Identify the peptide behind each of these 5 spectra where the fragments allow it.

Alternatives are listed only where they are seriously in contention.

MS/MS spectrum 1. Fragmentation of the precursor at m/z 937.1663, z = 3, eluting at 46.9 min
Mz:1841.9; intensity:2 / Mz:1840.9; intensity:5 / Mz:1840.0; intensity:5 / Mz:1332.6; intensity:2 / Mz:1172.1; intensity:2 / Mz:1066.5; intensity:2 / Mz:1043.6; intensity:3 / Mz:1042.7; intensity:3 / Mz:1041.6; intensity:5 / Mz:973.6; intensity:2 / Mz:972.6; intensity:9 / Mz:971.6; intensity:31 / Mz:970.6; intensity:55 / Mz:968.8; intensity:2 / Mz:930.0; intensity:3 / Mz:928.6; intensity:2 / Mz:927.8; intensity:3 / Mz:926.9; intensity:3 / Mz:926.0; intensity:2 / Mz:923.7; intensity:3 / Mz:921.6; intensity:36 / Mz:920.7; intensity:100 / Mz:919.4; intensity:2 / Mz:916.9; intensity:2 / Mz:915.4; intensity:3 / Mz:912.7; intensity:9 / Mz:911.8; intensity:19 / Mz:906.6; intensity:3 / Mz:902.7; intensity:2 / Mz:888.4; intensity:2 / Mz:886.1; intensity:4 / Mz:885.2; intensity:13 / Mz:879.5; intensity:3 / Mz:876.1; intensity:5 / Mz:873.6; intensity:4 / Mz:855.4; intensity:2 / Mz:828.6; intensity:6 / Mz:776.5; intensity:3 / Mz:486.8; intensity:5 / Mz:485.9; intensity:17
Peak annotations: 776.5 y7, 873.6 y8, 970.6 y9, 485.9 y9(2+), 1041.6 y10, 828.6 b21(2+), 885.2 b22(2+), 1840.0 b23, 920.7 b23(2+), 876.1 b22-H2O(2+), 911.8 b23-H2O(2+), 971.6 y9 13C, 1042.7 y10 13C, 1840.9 b23 13C
Rank 1: AVAGADKSGGSAGGLAEGAGALAPPPPPPQIK 90%

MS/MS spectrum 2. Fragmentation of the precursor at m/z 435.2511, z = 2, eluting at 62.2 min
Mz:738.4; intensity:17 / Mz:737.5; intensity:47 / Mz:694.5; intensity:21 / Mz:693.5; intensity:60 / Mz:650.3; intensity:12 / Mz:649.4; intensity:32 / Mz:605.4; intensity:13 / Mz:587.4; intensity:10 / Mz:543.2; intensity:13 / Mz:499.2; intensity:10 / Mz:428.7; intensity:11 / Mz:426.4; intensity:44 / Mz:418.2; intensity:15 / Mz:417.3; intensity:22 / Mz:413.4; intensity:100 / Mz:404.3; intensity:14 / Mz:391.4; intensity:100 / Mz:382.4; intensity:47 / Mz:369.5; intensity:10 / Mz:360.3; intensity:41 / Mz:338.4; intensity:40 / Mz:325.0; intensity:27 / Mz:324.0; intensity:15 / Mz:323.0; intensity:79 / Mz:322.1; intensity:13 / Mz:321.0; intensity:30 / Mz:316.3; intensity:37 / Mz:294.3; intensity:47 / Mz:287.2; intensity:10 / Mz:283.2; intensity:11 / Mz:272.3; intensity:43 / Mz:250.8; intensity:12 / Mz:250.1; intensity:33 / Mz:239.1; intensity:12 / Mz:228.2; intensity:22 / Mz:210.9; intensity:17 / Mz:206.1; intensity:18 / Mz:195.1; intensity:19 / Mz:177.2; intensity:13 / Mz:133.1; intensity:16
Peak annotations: 272.3 y2 or b3, 426.4 parent-H2O(2+)
Rank 1: SPSGLRPR 80%

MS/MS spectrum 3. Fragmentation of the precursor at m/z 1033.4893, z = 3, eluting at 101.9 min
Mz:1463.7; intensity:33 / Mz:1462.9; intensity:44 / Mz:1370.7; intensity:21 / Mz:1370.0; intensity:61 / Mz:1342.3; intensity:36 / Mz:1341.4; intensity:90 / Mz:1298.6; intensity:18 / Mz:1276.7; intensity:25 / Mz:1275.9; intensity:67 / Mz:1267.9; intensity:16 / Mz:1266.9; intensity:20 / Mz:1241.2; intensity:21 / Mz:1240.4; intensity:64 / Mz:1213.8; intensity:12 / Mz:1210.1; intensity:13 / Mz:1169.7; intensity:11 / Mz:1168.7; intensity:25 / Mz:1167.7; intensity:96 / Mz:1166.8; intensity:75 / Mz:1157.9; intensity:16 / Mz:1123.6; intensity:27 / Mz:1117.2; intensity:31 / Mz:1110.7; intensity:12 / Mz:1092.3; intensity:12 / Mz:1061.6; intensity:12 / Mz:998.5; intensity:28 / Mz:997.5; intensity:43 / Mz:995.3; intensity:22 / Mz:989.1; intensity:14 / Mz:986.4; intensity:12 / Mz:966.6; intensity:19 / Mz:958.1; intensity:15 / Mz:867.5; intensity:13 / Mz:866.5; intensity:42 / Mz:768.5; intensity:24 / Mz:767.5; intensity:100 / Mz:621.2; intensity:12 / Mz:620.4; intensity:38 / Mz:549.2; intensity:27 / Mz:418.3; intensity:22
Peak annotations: 418.3 y3, 549.2 y4, 620.4 y5, 767.5 y6, 866.5 y7, 997.5 y8, 1110.7 y9, 1167.7 y10, 1298.6 y11, 1123.6 b10, 966.6 b16(2+), 995.3 b17(2+), 1117.2 b19(2+), 1166.8 b20(2+), 1240.4 b21(2+), 1275.9 b22(2+), 1341.4 b23(2+), 1370.0 b24(2+), 1462.9 b25(2+), 1157.9 b20-H2O(2+), 1266.9 b22-H2O(2+), 621.2 y5 13C, 768.5 y6 13C, 867.5 y7 13C, 998.5 y8 13C, 1168.7 y10 13C
Rank 1: NLHVDDQMAVIQYSWMGLMVFAMGWR 99%

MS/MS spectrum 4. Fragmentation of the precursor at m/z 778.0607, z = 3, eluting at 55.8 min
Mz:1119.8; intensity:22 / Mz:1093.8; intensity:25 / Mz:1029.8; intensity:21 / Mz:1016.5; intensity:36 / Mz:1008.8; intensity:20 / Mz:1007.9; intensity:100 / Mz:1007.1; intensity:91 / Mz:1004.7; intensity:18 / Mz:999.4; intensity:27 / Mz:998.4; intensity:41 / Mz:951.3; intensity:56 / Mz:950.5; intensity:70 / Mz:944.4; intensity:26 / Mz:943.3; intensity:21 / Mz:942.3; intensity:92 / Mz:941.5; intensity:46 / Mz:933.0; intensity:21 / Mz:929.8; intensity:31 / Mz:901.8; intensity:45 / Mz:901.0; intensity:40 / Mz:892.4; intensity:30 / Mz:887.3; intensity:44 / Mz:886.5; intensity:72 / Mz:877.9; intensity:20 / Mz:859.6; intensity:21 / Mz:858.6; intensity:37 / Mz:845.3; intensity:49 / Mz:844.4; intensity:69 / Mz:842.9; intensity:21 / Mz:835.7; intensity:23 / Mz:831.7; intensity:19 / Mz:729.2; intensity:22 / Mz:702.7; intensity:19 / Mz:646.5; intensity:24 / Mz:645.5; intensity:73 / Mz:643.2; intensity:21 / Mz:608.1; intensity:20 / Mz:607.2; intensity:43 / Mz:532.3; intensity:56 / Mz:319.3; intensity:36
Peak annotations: none
Rank 1: no peptide assigned

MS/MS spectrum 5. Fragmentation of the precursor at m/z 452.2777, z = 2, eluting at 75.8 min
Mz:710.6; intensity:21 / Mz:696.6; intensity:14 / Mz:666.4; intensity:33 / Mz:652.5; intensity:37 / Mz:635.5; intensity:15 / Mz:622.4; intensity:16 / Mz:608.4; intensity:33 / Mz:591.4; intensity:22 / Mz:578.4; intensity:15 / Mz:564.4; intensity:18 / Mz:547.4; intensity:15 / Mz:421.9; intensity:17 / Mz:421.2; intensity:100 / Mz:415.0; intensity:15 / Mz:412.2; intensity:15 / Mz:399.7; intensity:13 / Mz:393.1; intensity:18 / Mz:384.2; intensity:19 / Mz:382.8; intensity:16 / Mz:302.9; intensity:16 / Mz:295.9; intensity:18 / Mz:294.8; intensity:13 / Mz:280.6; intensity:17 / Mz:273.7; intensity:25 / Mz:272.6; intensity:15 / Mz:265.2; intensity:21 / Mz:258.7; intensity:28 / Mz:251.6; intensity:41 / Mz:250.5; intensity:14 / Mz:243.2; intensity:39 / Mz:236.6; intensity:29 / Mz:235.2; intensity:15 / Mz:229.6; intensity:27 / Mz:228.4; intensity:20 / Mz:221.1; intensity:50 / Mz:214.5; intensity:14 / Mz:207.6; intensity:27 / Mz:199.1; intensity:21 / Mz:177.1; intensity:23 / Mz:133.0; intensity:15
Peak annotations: none
Rank 1: unidentified

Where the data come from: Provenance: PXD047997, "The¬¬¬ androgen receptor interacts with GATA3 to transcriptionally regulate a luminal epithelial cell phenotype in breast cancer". This one is from Homo sapiens. Proteins were subjected to digestion with trypsin. Spectra were acquired by CID fragmentation; the instrument was LTQ Orbitrap Velos. Fragments were measured at unit resolution, so match them within 0.5 m/z.